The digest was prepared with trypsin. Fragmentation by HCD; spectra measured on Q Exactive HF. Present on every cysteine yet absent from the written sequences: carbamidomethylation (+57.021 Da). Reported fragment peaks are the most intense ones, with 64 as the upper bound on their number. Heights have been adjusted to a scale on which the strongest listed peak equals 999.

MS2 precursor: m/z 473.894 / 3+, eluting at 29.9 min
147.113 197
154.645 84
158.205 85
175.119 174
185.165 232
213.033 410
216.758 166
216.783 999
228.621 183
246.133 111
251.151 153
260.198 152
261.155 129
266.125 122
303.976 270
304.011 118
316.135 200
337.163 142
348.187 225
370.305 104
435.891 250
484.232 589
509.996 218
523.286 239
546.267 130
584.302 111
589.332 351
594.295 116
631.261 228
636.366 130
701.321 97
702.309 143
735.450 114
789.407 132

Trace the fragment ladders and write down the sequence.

The precursor m/z of 473.894 at charge 3+ translates to a neutral mass of 1418.660 Da.

Stepping through the y ions from the C-terminus, beginning from water plus a proton (19.018):
y1 147.113: +128.095 = K
y2 261.155: +114.042 = N
y3 348.187: +87.032 = S
y5 589.332: +241.145 = maybe L/I + Q; order not shown
y7 789.407: +200.075 = maybe A + E; order not shown
Last y ion to whole peptide (MH+): 630.26 = an open gap

b-ion series, N-terminus onward, starting at 1.007 (a proton):
b2 266.125: +265.118 = maybe H + Q; order not shown
b3 337.163: +71.038 = A
b4 484.232: +147.069 = F
b5 631.261: +147.029 = M(+15.99)
b6 702.309: +71.048 = A

The complement of y 589.332 lies 129.03 from b 702.309: E

What the steps support is <265.118>AFM[+15.9949]AE<241.145>SNK; they leave the rest open.

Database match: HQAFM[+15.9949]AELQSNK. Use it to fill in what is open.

265.118 = HQ (calculated 265.117)
241.145 = LQ (calculated 241.143)
Total: 1418.661 Da calculated, 1418.660 Da from the precursor.

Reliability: 99%
Peak annotations: 147.113 -> y1, 261.155 -> y2, 266.125 -> b2, 316.135 -> b5++, 337.163 -> b3, 348.187 -> y3, 484.232 -> b4, 589.332 -> y5, 631.261 -> b5, 702.309 -> b6, 789.407 -> y7